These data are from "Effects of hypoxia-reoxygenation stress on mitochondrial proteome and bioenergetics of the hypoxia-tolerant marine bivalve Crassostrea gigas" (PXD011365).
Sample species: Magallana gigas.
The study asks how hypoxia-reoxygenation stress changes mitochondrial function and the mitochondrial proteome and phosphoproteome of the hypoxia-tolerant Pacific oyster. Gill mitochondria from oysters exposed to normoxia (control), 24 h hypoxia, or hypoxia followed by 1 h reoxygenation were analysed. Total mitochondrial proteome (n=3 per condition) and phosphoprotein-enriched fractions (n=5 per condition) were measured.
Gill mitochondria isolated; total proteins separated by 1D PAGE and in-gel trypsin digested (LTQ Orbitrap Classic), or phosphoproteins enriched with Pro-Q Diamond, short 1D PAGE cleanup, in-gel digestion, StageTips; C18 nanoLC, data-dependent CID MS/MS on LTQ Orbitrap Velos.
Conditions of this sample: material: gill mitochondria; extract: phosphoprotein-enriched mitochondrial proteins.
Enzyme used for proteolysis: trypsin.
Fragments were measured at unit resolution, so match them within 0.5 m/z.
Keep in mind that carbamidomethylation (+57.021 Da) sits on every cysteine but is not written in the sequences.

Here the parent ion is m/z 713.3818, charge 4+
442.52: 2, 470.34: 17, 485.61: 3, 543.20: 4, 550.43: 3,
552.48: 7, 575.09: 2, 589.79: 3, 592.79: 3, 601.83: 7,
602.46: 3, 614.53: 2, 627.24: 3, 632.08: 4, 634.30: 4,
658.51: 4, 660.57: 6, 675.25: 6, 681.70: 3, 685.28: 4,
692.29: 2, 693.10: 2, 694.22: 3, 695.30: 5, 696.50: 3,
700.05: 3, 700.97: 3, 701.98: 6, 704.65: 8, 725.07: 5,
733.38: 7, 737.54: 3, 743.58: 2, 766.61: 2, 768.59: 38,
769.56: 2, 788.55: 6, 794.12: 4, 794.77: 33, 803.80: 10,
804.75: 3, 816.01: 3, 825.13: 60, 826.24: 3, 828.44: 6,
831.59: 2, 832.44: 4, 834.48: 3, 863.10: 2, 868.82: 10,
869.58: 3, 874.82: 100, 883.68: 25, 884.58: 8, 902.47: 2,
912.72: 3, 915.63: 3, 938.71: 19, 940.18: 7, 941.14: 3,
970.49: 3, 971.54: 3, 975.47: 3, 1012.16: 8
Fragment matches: 602.46 y5, 768.59 y14++, 825.13 y15++, 874.82 y16++, 938.71 y17++, 794.77 y21+++, 470.34 b4, 828.44 b7, 975.47 b8
Sequence: KLDIPTCFQVLSEIMEATTAVLDKK
ID confidence: highly likely
Formula: C126H212N30O40S2
Calculated monoisotopic mass: 2849.4919 Da
Error: +2.2 ppm
Matched intensity: 53%
Backbone bonds with an ion: 7 of 24
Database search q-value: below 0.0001
Neutral mass: 2849.498 Da